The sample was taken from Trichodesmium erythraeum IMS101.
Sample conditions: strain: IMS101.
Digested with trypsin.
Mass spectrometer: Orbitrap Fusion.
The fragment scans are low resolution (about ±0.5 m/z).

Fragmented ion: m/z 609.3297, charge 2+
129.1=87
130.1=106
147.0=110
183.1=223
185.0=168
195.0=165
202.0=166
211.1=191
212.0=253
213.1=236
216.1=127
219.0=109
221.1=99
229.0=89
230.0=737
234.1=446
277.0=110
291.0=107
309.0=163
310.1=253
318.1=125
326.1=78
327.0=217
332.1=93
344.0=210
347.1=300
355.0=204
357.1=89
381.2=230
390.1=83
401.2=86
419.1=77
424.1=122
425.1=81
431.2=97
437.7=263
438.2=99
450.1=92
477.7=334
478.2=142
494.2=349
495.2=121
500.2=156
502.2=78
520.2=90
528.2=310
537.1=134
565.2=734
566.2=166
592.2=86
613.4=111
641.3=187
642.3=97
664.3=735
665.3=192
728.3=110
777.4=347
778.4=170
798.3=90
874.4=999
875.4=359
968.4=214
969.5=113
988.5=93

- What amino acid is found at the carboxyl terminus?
  Lysine, i.e. K.

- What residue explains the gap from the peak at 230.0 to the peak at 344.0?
  Spacing 114.0 -> asparagine (N), residue mass 114.0.

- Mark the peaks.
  {"147.0": "y1 +K", "234.1": "y2 +S", "347.1": "y3 +L", "494.2": "y4 +F", "565.2": "y5 +A", "664.3": "y6 +V", "777.4": "y7 +L", "874.4": "y8 +P", "437.7": "y8++", "988.5": "y9 +N", "230.0": "b2 +DN", "344.0": "b3 +N", "212.0": "b2-H2O", "326.1": "b3-H2O", "327.0": "b3-NH3", "424.1": "b4-NH3", "537.1": "b5-NH3", "202.0": "a2", "495.2": "y4 isotope", "566.2": "y5 isotope", "665.3": "y6 isotope", "778.4": "y7 isotope", "875.4": "y8 isotope"}

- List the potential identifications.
  1) DNNPLVAFLSK	99%

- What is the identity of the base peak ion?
  The peak at m/z 874.4 is the ion y8, which here means the last 8 residues (PLVAFLSK), charge 1+.

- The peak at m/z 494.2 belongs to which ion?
  For m/z 494.2, the assignment is y4: the last 4 residues (FLSK), charge 1+.

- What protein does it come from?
  DUF2267 domain-containing protein (Tery_1989, Q113T4), residues 77 to 87.